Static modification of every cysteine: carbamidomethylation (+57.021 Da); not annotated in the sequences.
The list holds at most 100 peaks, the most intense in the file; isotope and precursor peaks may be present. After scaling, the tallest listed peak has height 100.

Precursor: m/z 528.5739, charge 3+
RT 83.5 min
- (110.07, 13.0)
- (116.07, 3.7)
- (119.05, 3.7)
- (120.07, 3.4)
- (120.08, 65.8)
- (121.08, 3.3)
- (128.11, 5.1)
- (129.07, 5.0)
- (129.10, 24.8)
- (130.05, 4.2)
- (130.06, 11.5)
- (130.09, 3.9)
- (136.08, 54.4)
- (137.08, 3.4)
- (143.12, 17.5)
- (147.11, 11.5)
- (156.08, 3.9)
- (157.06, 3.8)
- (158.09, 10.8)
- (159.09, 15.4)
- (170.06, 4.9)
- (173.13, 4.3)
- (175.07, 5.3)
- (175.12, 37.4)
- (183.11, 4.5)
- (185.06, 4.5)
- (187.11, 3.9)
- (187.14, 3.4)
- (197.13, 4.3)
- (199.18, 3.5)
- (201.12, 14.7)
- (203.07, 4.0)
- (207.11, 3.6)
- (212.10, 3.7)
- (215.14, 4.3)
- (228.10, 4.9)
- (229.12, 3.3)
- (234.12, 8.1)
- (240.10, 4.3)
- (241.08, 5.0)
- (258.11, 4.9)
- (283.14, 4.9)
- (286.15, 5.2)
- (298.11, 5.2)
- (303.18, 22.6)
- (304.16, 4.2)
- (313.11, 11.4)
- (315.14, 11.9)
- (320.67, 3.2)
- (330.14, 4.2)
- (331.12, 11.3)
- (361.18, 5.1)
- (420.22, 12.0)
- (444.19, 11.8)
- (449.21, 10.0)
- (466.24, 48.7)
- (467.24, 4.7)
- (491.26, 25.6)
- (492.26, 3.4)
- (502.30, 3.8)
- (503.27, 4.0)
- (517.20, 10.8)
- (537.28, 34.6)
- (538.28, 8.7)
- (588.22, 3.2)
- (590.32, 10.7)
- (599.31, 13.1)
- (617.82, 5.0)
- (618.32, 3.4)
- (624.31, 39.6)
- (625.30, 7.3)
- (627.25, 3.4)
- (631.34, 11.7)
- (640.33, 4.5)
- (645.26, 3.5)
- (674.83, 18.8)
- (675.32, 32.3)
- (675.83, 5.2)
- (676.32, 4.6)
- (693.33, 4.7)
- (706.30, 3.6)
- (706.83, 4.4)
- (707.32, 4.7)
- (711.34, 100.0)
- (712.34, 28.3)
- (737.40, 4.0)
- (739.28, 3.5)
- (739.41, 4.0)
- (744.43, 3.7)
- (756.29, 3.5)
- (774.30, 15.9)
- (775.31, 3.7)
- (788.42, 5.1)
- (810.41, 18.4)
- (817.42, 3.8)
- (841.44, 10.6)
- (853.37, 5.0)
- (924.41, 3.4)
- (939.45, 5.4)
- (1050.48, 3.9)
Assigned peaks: 175.12 is y1 | 303.18 is y3 | 466.24 is y4 | 537.28 is y5 | 624.31 is y6 | 711.34 is y7 | 810.41 is y8 | 939.45 is y9 | 203.07 is b2 | 331.12 is b3 | 517.20 is b4 | 645.26 is b5 | 774.30 is b6 | 158.09 is y1-NH3 | 449.21 is y4-NH3 | 693.33 is y7-H2O | 1050.48 is y10-NH3 | 185.06 is b2-H2O | 313.11 is b3-H2O | 627.25 is b5-H2O | 756.29 is b6-H2O | 175.07 is a2 | 129.07 is internal-GA | 187.11 is internal-VS | 201.12 is internal-EV-CO | 229.12 is internal-EV | 240.10 is internal-QE-H2O | 258.11 is internal-QE | 315.14 is internal-QW | 444.19 is internal-WQE | 136.08 is immonium Y | 159.09 is immonium W | 137.08 is immonium Y iso1 | 467.24 is y4 iso1 | 538.28 is y5 iso1 | 712.34 is y7 iso1
Best match: DSQWQEVSSAYGAR
Match probability: 99%
Molecular formula: C67H98N20O25; Calculated mass: 1582.7012 Da; Intensity explained: 54%; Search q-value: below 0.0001; Source protein: MICOS complex subunit MIC60 (MEDL_49631, A0A8S3TUH2); Protein positions: 232-245; Species: Mytilus edulis; Neutral mass: 1582.700 Da

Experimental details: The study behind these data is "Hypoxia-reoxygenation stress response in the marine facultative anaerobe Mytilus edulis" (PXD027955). Sample: Mytilus edulis. Sample details: material: digestive gland mitochondria; extract: phosphoprotein enrichment; treatment: normoxic control. The protease used was trypsin. These spectra were measured on Q Exactive.